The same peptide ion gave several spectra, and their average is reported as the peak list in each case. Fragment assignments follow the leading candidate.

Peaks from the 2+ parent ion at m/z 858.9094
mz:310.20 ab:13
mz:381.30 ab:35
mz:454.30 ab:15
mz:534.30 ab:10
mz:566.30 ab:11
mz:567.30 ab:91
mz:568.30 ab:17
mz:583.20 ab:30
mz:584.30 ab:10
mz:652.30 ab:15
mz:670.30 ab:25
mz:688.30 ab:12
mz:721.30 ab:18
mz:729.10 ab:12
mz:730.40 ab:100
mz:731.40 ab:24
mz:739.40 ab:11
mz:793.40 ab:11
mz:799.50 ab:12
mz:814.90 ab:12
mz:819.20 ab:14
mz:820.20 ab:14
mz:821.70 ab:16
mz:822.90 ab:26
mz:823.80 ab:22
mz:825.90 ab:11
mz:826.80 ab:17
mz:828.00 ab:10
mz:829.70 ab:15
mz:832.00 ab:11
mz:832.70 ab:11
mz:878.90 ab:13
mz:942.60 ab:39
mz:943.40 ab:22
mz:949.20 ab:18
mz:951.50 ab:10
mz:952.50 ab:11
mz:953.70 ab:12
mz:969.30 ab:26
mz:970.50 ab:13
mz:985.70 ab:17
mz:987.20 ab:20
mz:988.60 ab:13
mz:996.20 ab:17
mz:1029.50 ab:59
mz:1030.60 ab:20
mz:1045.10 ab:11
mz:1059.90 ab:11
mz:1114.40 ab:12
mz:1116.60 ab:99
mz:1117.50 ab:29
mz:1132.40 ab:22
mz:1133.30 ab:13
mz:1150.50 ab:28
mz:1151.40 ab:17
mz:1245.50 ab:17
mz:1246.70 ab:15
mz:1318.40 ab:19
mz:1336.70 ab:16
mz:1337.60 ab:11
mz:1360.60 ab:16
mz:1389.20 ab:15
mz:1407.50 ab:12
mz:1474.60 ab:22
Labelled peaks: 310.20 = y2 +YK | 381.30 = y3 +A | 567.30 = y4 +W | 730.40 = y5 +Y | 942.60 = y7 +VL | 1029.50 = y8 +S | 1116.60 = y9 +S | 1245.50 = y10 +E | 1360.60 = y11 +D | 1474.60 = y12 +N | 688.30 = b6 | 1150.50 = b10 | 1336.70 = b11 +W | 1407.50 = b12 +A | 583.20 = b5-H2O | 670.30 = b6-H2O | 568.30 = y4 iso1 | 731.40 = y5 iso1 | 943.40 = y7 iso1 | 1030.60 = y8 iso1 | 1117.50 = y9 iso1 | 1151.40 = b10 iso1 | 1246.70 = y10 iso1 | 1337.60 = b11 iso1
Rank 1: EINDESSVLYWAYK
Match confidence: 99%
Molecular formula: C79H113N17O26
Bond coverage: 10 of 13
Stretches of unproven order: E1-I2, V8-L9, Y13-K14

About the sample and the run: Origin (species): Schizosaccharomyces pombe. Ions fragmented via CID. Fragment m/z values are accurate only to about 0.5.